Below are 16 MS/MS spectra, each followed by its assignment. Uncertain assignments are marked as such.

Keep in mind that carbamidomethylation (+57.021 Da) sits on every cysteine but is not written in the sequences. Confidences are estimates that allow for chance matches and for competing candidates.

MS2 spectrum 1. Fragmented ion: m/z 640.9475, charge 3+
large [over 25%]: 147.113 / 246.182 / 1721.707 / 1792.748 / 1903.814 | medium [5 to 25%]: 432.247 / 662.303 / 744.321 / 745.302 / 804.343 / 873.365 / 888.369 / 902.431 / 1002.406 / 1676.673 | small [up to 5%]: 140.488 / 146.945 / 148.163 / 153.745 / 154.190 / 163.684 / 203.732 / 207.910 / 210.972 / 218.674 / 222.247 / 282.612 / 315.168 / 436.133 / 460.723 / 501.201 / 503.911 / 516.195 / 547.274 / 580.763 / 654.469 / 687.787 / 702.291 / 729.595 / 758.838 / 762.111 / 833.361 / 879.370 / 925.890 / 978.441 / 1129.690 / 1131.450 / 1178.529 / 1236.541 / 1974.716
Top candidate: KADGEQDEEEKDDGEVK
Confidence: very high
Matched intensity: 52%
Precursor neutral mass: 1919.821 Da
Identified fragments: 147.113 y1; 246.182 y2; 432.247 y4; 547.274 y5; 662.303 y6; 1721.707 y15; 1792.748 y16; 315.168 b3; 744.321 b7; 873.365 b8; 1002.406 b9; 1131.450 b10; 687.787 b12²⁺; 745.302 b13²⁺; 702.291 y12-NH3²⁺; 888.369 y16-NH3²⁺

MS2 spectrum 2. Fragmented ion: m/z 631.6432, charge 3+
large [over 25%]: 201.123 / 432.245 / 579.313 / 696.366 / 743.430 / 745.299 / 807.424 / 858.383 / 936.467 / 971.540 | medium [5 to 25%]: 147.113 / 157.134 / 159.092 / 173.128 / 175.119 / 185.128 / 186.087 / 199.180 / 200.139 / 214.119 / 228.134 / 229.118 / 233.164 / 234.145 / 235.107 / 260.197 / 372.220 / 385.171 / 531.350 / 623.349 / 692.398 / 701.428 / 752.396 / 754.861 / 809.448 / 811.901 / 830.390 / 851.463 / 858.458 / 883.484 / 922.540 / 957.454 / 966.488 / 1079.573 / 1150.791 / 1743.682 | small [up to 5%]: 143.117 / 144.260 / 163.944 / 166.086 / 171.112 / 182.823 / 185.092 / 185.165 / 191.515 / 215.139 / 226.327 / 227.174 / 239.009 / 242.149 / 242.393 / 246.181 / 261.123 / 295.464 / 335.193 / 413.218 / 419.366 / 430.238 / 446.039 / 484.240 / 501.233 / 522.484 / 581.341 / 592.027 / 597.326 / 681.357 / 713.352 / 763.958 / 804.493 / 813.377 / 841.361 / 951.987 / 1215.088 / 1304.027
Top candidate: KNEEEDIVEDLFPTSK
Confidence: very high
Matched intensity: 52%
Precursor neutral mass: 1891.908 Da
Identified fragments: 147.113 y1; 234.145 y2; 335.193 y3; 432.245 y4; 579.313 y5; 692.398 y6; 807.424 y7; 936.467 y8; 501.233 b4; 745.299 b6; 858.383 b7; 957.454 b8; 830.390 b14²⁺; 159.092 y3-H2O²⁺; 841.361 b7-NH3; 201.123 DI-CO internal; 229.118 DI internal

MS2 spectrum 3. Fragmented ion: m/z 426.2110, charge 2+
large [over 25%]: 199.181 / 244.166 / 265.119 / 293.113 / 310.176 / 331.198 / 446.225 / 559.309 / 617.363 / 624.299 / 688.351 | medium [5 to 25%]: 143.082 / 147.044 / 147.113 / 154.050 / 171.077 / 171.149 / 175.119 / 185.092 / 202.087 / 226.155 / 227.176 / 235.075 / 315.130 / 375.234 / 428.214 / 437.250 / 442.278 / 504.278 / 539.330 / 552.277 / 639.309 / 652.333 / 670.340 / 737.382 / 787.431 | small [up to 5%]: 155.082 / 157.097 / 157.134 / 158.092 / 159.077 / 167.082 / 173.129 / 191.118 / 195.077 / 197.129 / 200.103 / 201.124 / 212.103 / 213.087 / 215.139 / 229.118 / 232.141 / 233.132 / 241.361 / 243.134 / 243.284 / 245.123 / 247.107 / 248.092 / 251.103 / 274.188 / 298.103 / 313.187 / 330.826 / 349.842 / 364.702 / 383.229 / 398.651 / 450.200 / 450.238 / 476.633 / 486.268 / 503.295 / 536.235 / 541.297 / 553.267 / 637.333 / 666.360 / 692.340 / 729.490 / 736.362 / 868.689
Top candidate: YEISPDK
Confidence: low
Next best: YEISDPK (very low)
Precursor neutral mass: 850.407 Da
Identified fragments under the best match: 147.113 y1; 446.225 y4; 559.309 y5; 688.351 y6; 293.113 b2; 428.214 y4-H2O; 541.297 y5-H2O; 670.340 y6-H2O; 265.119 a2

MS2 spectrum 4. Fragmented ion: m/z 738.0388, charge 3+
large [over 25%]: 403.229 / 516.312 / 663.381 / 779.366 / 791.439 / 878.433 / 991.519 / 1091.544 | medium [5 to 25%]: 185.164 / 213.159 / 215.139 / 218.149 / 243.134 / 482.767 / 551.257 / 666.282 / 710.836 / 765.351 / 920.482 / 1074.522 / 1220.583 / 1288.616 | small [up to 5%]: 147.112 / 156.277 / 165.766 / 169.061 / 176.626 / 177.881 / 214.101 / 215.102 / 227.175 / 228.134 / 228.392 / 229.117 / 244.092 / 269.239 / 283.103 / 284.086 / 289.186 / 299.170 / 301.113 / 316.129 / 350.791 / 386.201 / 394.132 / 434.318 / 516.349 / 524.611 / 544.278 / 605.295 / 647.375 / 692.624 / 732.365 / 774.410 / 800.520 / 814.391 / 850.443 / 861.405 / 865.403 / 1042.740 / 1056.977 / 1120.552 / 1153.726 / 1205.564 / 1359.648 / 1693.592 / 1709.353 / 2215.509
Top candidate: unassigned
Precursor neutral mass: 2211.095 Da

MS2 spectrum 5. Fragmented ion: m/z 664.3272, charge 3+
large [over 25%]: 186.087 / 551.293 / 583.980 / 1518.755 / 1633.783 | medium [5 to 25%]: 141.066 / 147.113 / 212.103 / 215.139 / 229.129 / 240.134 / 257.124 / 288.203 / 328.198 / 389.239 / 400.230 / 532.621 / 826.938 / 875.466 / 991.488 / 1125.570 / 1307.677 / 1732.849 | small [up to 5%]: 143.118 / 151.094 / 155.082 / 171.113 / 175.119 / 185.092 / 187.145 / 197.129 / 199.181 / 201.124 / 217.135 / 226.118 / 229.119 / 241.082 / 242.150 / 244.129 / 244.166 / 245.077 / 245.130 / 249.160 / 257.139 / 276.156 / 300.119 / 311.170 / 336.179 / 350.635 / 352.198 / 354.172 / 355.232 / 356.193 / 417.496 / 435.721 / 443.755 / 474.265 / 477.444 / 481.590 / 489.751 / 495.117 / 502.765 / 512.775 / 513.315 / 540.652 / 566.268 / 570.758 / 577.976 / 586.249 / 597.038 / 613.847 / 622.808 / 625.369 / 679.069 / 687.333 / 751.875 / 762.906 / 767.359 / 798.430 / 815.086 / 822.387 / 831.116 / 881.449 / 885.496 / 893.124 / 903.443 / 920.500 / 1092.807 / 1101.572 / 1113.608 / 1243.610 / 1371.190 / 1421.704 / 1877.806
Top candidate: no confident match
Precursor neutral mass: 1989.960 Da

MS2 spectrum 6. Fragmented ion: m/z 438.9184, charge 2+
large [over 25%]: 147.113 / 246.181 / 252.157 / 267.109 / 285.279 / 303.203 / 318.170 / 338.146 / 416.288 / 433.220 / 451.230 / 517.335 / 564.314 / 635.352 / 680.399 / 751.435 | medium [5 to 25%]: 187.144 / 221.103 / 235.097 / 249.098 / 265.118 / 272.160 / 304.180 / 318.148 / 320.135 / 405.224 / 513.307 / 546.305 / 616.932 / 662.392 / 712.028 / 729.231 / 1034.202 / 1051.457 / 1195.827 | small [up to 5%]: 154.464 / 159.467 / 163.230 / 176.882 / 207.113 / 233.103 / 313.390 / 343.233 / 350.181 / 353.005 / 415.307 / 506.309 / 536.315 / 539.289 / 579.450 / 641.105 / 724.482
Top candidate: no peptide assigned
Precursor neutral mass: 875.822 Da

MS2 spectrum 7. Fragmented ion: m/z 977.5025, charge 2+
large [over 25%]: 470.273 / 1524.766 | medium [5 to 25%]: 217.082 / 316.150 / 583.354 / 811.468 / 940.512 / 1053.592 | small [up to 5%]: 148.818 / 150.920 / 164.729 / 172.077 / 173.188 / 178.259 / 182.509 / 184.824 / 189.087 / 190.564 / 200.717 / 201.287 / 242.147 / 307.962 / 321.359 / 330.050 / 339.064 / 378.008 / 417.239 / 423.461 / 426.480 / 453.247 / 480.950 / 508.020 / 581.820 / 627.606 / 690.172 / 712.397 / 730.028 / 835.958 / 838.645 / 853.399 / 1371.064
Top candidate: SEVIGDGNQIEVEIPPTR isolated at M+1
Confidence: high
Matched intensity: 77%
Precursor neutral mass: 1952.990 Da (M+1 peak)
Identified fragments: 470.273 y4; 583.354 y5; 712.397 y6; 811.468 y7; 940.512 y8; 1053.592 y9; 1524.766 y14; 217.082 b2; 316.150 b3; 453.247 y4-NH3; 189.087 a2

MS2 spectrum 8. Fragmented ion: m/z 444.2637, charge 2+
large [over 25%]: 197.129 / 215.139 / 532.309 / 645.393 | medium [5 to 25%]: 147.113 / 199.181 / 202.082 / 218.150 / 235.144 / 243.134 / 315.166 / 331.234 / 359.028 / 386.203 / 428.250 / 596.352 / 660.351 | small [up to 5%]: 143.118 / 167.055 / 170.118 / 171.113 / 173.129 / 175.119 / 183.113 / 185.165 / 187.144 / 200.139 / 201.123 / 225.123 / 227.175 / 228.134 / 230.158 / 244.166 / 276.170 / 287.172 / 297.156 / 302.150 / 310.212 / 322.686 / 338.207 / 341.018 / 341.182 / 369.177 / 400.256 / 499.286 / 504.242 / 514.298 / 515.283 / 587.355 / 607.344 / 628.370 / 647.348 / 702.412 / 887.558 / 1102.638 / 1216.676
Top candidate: EIISNLAK
Confidence: high
Matched intensity: 73%
Precursor neutral mass: 886.513 Da
Identified fragments: 147.113 y1; 218.150 y2; 331.234 y3; 532.309 y5; 645.393 y6; 243.134 b2; 200.139 y2-H2O; 201.123 y2-NH3; 428.250 y4-NH3; 514.298 y5-H2O; 515.283 y5-NH3; 628.370 y6-NH3; 225.123 b2-H2O; 338.207 b3-H2O; 215.139 a2; 199.181 II-CO internal; 202.082 SN internal; 227.175 II internal; 228.134 NL internal; 297.156 ISN-H2O internal; 315.166 ISN internal; 386.203 SNLA internal

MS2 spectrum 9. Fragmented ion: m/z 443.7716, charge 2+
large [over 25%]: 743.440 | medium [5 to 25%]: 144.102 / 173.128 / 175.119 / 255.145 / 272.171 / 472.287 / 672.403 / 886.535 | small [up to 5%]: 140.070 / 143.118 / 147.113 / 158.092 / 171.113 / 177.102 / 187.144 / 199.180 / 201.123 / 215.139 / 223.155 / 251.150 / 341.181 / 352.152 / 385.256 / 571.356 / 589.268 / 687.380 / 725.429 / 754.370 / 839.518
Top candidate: no peptide assigned
Precursor neutral mass: 885.529 Da

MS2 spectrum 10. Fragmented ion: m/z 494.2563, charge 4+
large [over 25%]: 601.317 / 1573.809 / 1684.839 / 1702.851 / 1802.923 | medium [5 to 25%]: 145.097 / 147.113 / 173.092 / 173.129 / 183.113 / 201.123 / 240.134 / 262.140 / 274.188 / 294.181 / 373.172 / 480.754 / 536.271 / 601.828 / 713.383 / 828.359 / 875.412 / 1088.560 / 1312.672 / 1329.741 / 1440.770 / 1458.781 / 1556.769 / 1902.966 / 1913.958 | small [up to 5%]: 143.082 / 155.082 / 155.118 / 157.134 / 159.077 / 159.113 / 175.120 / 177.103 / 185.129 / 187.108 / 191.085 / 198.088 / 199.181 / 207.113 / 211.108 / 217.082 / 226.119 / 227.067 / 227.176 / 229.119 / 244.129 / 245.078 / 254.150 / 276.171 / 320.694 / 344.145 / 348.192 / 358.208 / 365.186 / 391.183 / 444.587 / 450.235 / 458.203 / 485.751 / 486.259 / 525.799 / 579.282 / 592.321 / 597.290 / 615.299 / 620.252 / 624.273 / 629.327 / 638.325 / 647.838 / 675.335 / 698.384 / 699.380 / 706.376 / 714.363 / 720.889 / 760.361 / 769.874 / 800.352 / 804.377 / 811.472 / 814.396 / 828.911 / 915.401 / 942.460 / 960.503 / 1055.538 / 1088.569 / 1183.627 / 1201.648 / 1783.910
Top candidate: no peptide assigned
Precursor neutral mass: 1972.996 Da

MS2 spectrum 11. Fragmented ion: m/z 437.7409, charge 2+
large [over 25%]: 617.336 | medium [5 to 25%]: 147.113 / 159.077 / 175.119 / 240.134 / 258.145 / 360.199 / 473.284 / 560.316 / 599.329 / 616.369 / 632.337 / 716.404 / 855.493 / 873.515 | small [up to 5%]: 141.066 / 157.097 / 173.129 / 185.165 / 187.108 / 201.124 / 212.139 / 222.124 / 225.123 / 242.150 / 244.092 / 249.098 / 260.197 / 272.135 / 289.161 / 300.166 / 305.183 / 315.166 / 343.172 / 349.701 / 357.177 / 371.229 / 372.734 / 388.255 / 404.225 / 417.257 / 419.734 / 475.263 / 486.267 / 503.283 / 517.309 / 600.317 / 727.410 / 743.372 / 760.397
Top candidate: GTVGSIANR
Confidence: very high
Matched intensity: 66%
Precursor neutral mass: 873.467 Da
Identified fragments: 175.119 y1; 289.161 y2; 360.199 y3; 473.284 y4; 560.316 y5; 617.336 y6; 716.404 y7; 159.077 b2; 258.145 b3; 315.166 b4; 272.135 y2-NH3; 343.172 y3-NH3; 599.329 y6-H2O; 300.166 y6-H2O²⁺; 349.701 y7-H2O²⁺; 141.066 b2-H2O; 240.134 b3-H2O; 157.097 VG internal; 173.129 TV-CO internal; 201.124 TV internal

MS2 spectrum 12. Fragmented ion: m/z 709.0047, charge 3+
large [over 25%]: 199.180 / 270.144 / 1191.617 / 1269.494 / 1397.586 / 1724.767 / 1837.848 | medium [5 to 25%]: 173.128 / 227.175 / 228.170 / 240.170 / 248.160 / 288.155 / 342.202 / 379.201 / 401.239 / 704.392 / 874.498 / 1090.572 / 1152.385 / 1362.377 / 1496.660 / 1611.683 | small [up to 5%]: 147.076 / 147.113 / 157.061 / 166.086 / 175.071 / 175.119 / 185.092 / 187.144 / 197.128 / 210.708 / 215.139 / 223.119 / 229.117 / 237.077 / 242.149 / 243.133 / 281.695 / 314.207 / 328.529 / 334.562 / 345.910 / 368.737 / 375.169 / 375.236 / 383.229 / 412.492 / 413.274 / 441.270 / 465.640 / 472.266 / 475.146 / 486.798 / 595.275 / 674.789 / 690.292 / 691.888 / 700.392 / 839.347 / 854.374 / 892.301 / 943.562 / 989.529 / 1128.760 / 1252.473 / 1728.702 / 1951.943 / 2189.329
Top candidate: no reliable match
Precursor neutral mass: 2123.992 Da

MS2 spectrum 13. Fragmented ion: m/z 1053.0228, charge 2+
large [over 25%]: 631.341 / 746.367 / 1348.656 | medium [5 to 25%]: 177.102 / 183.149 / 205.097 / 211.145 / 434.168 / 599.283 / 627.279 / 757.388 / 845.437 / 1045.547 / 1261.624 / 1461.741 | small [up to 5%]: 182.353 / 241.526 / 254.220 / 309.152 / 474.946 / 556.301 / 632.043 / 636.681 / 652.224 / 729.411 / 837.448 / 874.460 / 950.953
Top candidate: no reliable match
Precursor neutral mass: 2104.031 Da

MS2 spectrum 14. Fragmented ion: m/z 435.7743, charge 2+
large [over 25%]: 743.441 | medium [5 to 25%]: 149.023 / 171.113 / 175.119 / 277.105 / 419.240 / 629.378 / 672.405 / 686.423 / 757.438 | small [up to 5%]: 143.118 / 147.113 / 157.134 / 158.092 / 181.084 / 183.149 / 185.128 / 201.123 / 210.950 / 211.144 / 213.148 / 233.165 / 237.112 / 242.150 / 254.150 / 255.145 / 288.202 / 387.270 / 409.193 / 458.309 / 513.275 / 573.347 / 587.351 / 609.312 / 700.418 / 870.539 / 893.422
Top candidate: none found
Precursor neutral mass: 869.534 Da

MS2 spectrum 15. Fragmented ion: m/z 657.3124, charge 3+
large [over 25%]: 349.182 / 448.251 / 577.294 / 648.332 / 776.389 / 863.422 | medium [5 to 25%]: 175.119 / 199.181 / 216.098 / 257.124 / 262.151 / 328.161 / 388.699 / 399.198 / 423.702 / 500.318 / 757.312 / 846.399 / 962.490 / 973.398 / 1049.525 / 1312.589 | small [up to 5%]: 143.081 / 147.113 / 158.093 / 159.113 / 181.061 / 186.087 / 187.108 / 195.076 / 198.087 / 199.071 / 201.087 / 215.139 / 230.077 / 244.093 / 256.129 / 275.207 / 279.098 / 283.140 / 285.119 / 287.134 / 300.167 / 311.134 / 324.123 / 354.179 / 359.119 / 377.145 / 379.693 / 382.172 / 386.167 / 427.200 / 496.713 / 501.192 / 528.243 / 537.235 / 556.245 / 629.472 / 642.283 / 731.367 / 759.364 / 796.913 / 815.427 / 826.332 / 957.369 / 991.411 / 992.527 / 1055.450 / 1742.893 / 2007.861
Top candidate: no confident match
Precursor neutral mass: 1968.915 Da

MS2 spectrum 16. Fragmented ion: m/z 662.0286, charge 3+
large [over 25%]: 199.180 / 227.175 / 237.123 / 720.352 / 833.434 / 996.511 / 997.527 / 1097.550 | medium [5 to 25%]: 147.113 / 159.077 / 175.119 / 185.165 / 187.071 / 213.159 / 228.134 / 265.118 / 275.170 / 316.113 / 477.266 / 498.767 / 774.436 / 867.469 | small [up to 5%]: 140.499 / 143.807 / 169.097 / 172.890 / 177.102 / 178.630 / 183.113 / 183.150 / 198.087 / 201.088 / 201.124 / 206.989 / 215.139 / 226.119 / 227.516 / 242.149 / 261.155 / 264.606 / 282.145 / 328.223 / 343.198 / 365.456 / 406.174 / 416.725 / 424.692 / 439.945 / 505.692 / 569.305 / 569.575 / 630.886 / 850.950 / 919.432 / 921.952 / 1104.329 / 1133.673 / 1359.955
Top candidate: unknown
Precursor neutral mass: 1983.064 Da

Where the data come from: The origin of the sample is Mus musculus. Enzymatic digestion was performed using trypsin. These spectra were measured on Q Exactive HF. Multiply charged fragments may be listed at their singly charged m/z, since the data were charge-deconvoluted.